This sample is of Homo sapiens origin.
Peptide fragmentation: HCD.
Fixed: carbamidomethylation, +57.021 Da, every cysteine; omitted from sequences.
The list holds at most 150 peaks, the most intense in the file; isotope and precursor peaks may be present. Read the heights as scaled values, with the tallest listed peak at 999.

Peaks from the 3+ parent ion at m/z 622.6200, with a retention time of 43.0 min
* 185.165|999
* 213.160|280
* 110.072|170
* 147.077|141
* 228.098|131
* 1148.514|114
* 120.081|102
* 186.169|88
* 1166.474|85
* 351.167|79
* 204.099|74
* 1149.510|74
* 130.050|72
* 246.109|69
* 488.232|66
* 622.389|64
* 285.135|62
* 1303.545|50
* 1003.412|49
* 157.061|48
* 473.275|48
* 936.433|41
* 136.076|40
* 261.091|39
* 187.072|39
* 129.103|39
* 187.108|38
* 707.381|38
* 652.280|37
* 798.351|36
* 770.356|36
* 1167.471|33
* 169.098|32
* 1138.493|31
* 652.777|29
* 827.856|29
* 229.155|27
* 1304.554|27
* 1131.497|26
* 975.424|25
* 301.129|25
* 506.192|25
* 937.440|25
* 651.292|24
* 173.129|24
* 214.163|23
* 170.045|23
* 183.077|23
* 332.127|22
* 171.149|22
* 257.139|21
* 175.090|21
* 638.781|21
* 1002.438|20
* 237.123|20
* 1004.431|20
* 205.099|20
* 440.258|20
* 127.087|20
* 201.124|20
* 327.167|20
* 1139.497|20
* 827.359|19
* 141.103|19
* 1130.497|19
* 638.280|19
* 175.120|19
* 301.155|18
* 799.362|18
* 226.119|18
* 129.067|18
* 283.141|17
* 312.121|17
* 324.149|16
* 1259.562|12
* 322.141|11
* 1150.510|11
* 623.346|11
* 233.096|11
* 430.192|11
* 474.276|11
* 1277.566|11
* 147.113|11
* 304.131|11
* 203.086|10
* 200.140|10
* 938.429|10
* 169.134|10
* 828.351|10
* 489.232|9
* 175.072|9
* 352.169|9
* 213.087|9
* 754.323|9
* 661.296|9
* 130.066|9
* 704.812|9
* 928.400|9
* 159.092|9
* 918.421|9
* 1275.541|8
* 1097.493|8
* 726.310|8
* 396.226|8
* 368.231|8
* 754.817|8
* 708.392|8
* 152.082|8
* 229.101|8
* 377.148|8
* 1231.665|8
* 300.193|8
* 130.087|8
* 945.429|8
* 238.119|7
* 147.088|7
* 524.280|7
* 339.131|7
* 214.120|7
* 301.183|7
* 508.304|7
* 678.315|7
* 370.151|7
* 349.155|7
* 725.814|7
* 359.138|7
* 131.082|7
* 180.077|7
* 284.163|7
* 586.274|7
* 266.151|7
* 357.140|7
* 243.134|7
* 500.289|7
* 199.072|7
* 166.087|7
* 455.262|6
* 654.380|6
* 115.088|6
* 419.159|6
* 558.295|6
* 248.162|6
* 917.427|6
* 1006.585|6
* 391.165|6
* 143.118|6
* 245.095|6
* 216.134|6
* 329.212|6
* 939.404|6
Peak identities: 110.072: imm H, 120.081: imm F, 129.067: y1-H2O, 130.050: y1-NH3, 136.076: imm Y, 147.077: y1, 157.061: internal SS-H2O, 169.098: internal VS-H2O, 175.072: internal SS, 175.090: internal AM-CO, 185.165: a2, 186.169: a2 isotope, 187.072: y2-NH3, 187.108: internal VS, 203.086: internal AM, 204.099: y2, 205.099: internal FG, 213.087: internal PD, 213.160: b2, 214.163: b2 isotope, 228.098: internal SSA-H2O, 229.101: internal SSA-H2O isotope, 233.096: internal ME-CO, 246.109: internal SSA, 257.139: internal HF-CO, 261.091: internal ME, 285.135: internal HF, 300.193: b3, 301.129: internal YH, 332.127: internal AME, 351.167: y3, 352.169: y3 isotope, 377.148: internal SSAM, 419.159: internal SAME, 488.232: y4, 489.232: y4 isotope, 586.274: internal REYH, 651.292: y5, 661.296: internal PDREY, 704.812: y11++, 798.351: internal PDREYH, 799.362: internal PDREYH isotope, 827.359: y14++, 827.856: y14++ isotope, 828.351: y14++ 2nd isotope, 918.421: y7-H2O, 936.433: y7, 937.440: y7 isotope, 1130.497: y9-H2O, 1131.497: y9-NH3, 1148.514: y9, 1149.510: y9 isotope, 1150.510: y9 2nd isotope, 1259.562: y10-H2O, 1277.566: y10
Rank 1: IVSSAMEPDREYHFGQ
How sure: 99%
Modifications: none | Elemental formula: C81H120N22O27S | Error: -1.7 ppm | Bond coverage: 11 of 15 | Species: Homo sapiens | Residues whose order the peaks leave open: I1-V2, S4-A5, P8-D9, R10-E11